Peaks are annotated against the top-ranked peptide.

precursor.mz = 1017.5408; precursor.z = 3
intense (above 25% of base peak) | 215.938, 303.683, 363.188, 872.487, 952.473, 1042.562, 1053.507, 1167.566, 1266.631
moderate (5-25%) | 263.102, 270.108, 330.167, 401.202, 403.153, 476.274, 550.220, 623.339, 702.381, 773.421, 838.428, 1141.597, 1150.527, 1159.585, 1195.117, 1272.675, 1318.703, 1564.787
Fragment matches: 363.19: y3 | 476.27: y4 | 623.34: y5 | 838.43: y7 | 952.47: y8 | 1053.51: y9 | 1167.57: y10 | 1266.63: y11 | 1564.79: y14 | 702.38: b6 | 773.42: b7 | 872.49: b8 | 1159.59: b11 | 1272.68: b12 | 1150.53: y10-NH3 | 1141.60: b11-H2O | 330.17: int SEI | 401.20: int GTEI
Matches:
- MKSEIIAVGTEILTGQIVNTNSQFLSEK (99%)
Molecular formula: C133H224N34O45S; Precursor mass error: +0.0 ppm; Share of listed intensity explained: 66%; Bond coverage: 14 of 27; Precursor neutral mass: 3049.601 Da; Residues the ladder does not order: M1-I6, G9-E11, L13-T14, G15-I17, S22-Q23, S26-K28

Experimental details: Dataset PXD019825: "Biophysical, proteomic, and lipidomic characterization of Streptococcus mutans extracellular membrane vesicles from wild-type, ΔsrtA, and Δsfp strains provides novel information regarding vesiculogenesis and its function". Source organism: Streptococcus mutans serotype C. Peptides were produced with trypsin as the protease. Tandem mass spectra were obtained on Q Exactive HF.